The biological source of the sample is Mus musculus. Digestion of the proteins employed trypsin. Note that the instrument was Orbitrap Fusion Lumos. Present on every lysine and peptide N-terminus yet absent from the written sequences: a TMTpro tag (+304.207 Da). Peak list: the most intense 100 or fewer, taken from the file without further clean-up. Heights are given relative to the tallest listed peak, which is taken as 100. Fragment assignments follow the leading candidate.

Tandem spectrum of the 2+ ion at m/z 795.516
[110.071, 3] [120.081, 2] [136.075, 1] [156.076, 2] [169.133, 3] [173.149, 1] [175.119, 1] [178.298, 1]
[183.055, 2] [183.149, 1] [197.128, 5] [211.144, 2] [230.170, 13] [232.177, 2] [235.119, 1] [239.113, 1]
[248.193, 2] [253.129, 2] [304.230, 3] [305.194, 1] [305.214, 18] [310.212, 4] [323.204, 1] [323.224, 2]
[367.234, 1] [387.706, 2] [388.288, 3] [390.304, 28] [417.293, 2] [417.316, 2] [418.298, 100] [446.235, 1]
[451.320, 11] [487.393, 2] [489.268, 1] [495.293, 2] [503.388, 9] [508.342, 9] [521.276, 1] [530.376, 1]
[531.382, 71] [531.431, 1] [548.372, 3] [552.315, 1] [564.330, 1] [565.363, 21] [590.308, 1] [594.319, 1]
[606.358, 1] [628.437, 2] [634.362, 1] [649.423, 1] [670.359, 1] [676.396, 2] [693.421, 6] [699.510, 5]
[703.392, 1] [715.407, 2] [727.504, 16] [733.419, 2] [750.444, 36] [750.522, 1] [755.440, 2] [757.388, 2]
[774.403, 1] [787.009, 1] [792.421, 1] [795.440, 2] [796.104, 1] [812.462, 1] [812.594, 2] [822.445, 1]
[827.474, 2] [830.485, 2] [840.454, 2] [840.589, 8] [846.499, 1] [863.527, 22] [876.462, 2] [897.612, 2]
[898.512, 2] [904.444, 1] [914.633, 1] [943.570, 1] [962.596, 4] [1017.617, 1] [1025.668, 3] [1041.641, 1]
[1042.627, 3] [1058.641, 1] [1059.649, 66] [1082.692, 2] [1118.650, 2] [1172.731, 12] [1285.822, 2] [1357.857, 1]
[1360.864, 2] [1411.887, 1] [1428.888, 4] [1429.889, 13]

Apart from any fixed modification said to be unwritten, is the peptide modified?
No, none.

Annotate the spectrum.
y1 +K 451.320 | y2 +G 508.342 | y3 +G 565.363 | y4 +Q 693.421 | y5 +G 750.444 | y6 +I 863.527 | y7 +V 962.596 | y8 +P 1059.649 | y9 +I 1172.731 | b1 +I 418.298 | b2 +I 531.382 | b3 +P 628.437 | b4 +V 727.504 | b5 +I 840.589 | b6 +G 897.612 | b7 +Q 1025.668 | b8 +G 1082.692 | y4-17 676.396 | y5-17 733.419 | y6-17 846.499 | y8-17 1042.627 | a1 390.304 | a2 503.388 | a4 699.510 | a5 812.594 | precursor-17^2+ 787.009 | internal-PV-28 169.133 | internal-IP-28 183.149 | internal-PV 197.128 | internal-IP 211.144 | internal-IPV 310.212 | internal-PVIG 367.234 | internal-PVIGQ 495.293 | internal-PVIGQG 552.315 | cleaved tag 305.214

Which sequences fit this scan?
IIPVIGQGGK (prob. 0.99)